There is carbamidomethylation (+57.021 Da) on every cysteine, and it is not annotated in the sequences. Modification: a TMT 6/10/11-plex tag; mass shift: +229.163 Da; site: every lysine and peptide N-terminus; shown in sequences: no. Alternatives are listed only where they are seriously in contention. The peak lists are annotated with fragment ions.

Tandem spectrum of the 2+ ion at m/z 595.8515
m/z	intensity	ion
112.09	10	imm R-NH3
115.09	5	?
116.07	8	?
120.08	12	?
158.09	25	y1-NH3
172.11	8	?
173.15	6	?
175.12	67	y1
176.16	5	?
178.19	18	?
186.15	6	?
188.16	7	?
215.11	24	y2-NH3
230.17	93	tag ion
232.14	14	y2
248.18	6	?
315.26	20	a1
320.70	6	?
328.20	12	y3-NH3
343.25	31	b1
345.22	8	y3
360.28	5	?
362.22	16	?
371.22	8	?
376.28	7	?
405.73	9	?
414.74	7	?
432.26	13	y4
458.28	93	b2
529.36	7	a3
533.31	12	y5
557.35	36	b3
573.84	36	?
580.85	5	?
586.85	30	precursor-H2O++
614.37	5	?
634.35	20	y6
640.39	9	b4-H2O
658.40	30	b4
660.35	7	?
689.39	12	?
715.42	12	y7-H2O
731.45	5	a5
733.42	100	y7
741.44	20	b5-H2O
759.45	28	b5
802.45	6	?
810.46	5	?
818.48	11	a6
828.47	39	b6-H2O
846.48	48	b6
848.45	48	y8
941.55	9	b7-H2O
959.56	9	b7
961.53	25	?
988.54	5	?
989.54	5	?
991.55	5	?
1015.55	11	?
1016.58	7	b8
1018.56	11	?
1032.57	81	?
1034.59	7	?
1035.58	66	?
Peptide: LDVTTSIGR (99%)
Modifications: only the fixed ones
Formula: C48[13C]4H92N13[15N]O17
Share of listed intensity explained: 67%
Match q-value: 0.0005
Protein: Apolipoprotein B-100 (APOB, P04114)
Residues: 3690-3698
Species: Homo sapiens
Residues whose order the peaks leave open: none

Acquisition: The origin of the sample is Homo sapiens. Proteins were digested with trypsin. Fragmentation: HCD; instrument: Q Exactive.